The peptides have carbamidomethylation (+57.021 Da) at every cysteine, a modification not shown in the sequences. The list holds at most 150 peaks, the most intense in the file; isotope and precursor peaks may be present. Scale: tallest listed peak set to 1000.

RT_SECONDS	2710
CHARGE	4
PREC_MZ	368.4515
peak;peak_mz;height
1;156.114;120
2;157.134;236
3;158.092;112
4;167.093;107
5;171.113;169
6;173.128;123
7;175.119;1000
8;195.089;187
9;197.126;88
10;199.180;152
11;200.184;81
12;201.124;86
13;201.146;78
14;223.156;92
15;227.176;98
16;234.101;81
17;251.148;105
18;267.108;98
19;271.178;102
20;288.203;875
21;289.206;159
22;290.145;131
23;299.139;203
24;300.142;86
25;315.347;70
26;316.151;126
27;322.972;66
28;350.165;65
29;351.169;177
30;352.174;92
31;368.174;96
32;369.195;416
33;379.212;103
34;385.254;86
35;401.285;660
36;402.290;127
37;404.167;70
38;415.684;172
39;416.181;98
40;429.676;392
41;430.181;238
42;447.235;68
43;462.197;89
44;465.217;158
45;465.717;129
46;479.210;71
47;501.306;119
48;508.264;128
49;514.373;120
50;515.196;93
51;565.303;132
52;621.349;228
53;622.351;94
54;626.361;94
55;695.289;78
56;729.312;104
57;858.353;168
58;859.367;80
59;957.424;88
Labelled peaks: 175.119 is y1 +R | 288.203 is y2 +I | 401.285 is y3 +L | 201.146 is y3(2+) | 514.373 is y4 +L | 729.312 is b5 | 858.353 is b6 +E | 429.676 is b6(2+) | 957.424 is b7 +V | 479.210 is b7(2+) | 158.092 is y1-17 | 271.178 is y2-17 | 299.139 is a2 | 199.180 is internal-LL-28 | 227.176 is internal-LL | 267.108 is internal-HE | 404.167 is internal-HHE | 289.206 is y2+i | 300.142 is a2+i | 402.290 is y3+i | 430.181 is b6(2+)+i
Shortlist:
  YYQHHEVLLIR, probability 99%
Modifications: none | Formula: C69H103N19O17 | Bonds covered: 6 of 10 | From protein: Transcriptional regulator, MerR family (Rmet_1167, Q1LP73) | Location: 57-67 | Species: Cupriavidus metallidurans | Neutral mass: 1469.777 Da | Order taken from the database: Y1-H5

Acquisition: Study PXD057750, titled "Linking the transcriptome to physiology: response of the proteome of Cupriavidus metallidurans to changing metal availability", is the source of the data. The sample was taken from Cupriavidus metallidurans CH34. Experimental condition: medium: Tris-buffered mineral salt medium with sodium gluconate. The peptides come from proteins digested with trypsin. The spectra come from Orbitrap Exploris 480, and fragmentation was by HCD.